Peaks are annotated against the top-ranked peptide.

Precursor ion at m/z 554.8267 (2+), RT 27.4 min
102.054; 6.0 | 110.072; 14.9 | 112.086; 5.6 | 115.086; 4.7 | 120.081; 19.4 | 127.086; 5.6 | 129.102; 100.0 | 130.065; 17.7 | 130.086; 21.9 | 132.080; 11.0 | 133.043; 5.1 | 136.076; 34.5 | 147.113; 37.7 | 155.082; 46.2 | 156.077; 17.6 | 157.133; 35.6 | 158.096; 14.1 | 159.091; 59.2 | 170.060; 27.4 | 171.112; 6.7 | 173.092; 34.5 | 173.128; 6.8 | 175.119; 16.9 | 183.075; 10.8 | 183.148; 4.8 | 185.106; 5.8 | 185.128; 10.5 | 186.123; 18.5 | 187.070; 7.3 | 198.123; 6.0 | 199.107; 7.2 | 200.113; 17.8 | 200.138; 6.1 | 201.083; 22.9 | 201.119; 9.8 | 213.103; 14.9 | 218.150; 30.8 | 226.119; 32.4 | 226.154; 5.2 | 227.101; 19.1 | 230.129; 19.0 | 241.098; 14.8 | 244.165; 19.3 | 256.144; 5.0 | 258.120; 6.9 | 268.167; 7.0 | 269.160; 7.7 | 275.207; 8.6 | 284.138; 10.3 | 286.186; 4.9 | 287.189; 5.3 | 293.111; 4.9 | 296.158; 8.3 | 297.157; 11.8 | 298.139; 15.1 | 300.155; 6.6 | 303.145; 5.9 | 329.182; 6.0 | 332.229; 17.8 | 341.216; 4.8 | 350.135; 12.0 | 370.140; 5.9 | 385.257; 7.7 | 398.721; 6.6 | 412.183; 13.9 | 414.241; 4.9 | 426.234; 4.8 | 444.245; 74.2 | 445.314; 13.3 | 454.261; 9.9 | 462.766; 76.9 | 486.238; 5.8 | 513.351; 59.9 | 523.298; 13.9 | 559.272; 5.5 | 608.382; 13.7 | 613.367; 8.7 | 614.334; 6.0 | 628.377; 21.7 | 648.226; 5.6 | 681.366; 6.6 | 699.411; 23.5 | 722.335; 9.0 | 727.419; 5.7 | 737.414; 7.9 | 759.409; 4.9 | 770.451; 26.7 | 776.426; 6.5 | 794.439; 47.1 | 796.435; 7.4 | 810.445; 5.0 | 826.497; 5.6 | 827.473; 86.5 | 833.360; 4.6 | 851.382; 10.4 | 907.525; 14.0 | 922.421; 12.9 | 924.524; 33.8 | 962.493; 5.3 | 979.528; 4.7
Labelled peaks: y1 at 147.113, y2 at 244.165, y4 at 513.351, y5 at 628.377, y6 at 699.411, y7 at 770.451, y8 at 827.473, y8²⁺ at 414.241, y9 at 924.524, y9²⁺ at 462.766, b2 at 185.128, y1-H2O at 129.102, y1-NH3 at 130.086, y2-H2O at 226.154, y8-NH3 at 810.445, a2 at 157.133, internal PGA at 226.119, internal LPG at 268.167, internal PGAA at 297.157, internal ADL at 300.155, internal PGAAD at 412.183, R-NH3 immonium at 112.086
Shortlist:
- ALPGAADLRPK, 99%
Matched intensity: 39% | Backbone bonds with an ion: 8 of 10 | Order taken from the database: A1-L2, L8-R9

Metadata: Conditions of this sample: run type: standard. Method used for fragmentation: HCD. The peptides are synthetic standards.